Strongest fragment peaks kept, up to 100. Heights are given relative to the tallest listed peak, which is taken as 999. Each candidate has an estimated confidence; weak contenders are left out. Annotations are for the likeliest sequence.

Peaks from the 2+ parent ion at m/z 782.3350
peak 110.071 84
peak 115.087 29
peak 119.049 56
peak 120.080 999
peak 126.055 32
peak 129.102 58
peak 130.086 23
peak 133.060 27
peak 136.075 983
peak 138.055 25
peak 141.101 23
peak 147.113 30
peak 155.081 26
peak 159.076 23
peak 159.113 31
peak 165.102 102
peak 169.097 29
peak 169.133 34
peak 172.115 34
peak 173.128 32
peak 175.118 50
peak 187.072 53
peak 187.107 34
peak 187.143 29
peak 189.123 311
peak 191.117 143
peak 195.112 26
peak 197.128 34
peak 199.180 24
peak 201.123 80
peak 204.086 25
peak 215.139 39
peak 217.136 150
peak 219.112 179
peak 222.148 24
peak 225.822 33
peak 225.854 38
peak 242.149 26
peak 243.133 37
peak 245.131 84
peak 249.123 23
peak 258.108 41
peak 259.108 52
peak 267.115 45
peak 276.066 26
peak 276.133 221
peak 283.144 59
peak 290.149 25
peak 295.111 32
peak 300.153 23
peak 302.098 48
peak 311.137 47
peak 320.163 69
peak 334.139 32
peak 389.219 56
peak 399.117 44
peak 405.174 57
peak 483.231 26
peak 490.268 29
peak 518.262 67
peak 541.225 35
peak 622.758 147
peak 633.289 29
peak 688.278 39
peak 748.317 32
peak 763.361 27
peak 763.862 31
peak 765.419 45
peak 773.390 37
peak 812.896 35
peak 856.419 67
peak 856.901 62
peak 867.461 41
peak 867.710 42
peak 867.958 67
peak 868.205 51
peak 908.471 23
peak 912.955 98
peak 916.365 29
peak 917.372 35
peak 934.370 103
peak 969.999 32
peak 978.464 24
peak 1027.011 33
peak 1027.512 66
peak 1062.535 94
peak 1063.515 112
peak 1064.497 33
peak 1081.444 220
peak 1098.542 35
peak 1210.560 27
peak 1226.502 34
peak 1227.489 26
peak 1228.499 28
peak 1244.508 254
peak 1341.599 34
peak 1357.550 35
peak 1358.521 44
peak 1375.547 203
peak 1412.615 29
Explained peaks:
imm F: 120.080
imm Y: 136.075
internal-GE-CO: 159.076
internal-GE: 187.072
y2: 189.123
internal-LE-CO: 215.139
internal-MI-CO: 217.136
internal-QL: 242.149
internal-LE: 243.133
internal-MI: 245.131
b2-NH3: 259.108
internal-YM-CO: 267.115
b2: 276.133
internal-FY-CO: 283.144
internal-YM: 295.111
internal-DGE: 302.098
internal-FY: 311.137
y3: 320.163
internal-GEF: 334.139
b3: 389.219
y4: 483.231
a4: 490.268
b4: 518.262
b5: 633.289
b6: 748.317
b8-H2O: 916.365
b8: 934.370
b9: 1081.444
b10-H2O: 1226.502
b10-NH3: 1227.489
b10-NH3 iso1: 1228.499
b10: 1244.508
b11-H2O: 1357.550
b11-NH3: 1358.521
b11: 1375.547
Candidates, best first: {"FQLEDDGEFYMIG": "near certain, 99%"}
Molecular formula: C71H98N14O24S | Error: -2.9 ppm | Matched intensity: 60% | Species: Homo sapiens | Peptide ends: one end was not made by the enzyme | Residues the ladder does not order: F1-Q2, G7-E8, I12-G13

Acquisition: Sample origin: Homo sapiens. Digestion of the proteins employed trypsin. The spectra come from Q Exactive, and fragmentation was by HCD.